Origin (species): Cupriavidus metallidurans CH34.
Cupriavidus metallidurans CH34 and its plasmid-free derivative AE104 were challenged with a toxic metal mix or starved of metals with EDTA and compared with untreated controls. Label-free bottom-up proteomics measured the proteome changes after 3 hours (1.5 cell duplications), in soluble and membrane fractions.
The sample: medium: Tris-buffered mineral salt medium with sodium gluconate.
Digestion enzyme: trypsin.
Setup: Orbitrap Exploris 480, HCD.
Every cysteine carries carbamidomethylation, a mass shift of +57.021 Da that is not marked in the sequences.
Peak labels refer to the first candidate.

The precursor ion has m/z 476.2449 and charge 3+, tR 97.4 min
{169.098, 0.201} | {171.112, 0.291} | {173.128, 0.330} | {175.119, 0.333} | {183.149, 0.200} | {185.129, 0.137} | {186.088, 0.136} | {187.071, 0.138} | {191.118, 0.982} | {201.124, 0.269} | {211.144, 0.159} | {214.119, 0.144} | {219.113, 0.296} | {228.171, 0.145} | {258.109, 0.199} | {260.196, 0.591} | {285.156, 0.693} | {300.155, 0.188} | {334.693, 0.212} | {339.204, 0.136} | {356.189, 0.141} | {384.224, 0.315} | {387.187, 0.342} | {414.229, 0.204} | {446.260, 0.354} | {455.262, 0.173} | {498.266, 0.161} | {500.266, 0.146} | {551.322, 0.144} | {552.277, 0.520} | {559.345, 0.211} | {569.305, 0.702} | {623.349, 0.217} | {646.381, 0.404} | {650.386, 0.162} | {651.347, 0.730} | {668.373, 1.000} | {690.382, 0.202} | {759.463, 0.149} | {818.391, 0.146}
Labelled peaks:
191.12 a2
219.11 b2
260.20 y2
414.23 y7++
690.38 y6
Top hit: AFFAYHDALMLK (confidence 0.90)
Mods: none
Theoretical neutral mass: 1425.7115 Da
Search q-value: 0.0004
Order taken from the database: A1-F2, F3-Y5, D7-M10, L11-K12